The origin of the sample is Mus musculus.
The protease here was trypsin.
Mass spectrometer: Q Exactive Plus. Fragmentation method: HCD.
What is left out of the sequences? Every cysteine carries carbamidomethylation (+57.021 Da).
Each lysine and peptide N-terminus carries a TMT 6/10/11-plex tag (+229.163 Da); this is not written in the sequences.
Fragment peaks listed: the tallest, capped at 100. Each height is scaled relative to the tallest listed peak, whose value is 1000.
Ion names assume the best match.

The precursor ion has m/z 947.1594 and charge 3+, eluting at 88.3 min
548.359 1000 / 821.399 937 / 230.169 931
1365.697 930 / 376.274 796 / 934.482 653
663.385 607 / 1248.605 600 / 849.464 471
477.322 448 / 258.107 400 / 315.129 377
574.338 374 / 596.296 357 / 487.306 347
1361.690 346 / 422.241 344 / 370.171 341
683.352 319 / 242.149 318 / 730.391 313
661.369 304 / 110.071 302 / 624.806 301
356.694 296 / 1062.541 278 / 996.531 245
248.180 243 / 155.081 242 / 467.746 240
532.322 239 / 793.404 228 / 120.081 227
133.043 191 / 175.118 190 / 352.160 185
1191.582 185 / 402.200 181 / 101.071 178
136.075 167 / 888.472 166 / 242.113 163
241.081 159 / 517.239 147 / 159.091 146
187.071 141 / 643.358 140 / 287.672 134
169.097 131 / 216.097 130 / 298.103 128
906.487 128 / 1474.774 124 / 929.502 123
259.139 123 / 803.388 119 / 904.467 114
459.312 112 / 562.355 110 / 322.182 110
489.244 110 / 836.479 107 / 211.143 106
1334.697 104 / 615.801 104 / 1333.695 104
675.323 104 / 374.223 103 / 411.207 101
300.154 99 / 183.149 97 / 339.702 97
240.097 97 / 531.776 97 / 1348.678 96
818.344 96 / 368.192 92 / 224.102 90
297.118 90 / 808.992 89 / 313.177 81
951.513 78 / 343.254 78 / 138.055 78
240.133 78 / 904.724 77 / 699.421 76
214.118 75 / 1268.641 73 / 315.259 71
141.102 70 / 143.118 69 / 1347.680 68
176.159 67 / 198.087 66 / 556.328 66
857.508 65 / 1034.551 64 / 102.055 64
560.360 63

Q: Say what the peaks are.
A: 548.359 y(3) | 821.399 b(6) | 230.169 tag ion | 1365.697 y(10) | 376.274 y(1) | 934.482 b(7) | 663.385 y(4) | 1248.605 b(10) | 849.464 y(5) | 477.322 y(2) | 258.107 int QE | 315.129 int QEG | 574.338 b(4) | 487.306 b(3) | 1361.690 b(11) | 370.171 int PGSQ | 683.352 y(10)++ | 242.149 int LQ | 661.369 b(5) | 1062.541 b(8) | 996.531 y(6) | 155.081 int PG | 793.404 a(6) | 120.081 immonium F | 133.043 immonium C(cam) | 1191.582 b(9) | 101.071 immonium Q | 242.113 int PGS | 517.239 int PGSQF | 159.091 immonium W | 187.071 int EG | 643.358 b(5)-H2O | 216.097 int SQ | 906.487 a(7) | 1474.774 b(12) | 803.388 b(6)-H2O | 459.312 a(3) | 211.143 int IP | 1334.697 a(11) isotope | 1333.695 a(11) | 374.223 b(2) | 300.154 int EGL | 183.149 int IP-CO | 240.097 int QE-H2O | 1348.678 y(10)-NH3 | 224.102 int PGS-H2O | 297.118 int QEG-H2O | 1268.641 y(9) | 1347.680 y(10)-H2O | 198.087 int SQ-H2O | 556.328 b(4)-H2O | 1034.551 a(8) | 102.055 immonium E

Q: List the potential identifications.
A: GSLSSCLQEGLIPGSQFWDATK (99%)

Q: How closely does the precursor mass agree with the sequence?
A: By calculation the m/z is 947.1615, which means an error of -2.3 ppm.

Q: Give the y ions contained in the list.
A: y1, y2, y3, y4, y5, y6, y9 and y10.